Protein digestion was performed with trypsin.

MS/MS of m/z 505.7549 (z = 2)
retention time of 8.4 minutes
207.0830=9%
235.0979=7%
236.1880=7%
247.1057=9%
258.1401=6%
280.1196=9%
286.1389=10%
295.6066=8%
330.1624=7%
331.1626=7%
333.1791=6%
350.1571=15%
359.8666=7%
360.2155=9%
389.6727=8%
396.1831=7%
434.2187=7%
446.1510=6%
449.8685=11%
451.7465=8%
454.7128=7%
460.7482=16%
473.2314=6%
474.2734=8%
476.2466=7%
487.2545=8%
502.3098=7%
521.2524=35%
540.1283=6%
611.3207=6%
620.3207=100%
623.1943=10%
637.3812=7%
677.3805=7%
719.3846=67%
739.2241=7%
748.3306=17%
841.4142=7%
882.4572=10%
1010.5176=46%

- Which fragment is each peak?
  258.1401,y2-H2O
333.1791,y3
434.2187,y4
521.2524,y5
620.3207,y6
719.3846,y7
882.4572,y8

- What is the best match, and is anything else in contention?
  GAYVVSTGEK
Conf.: 99%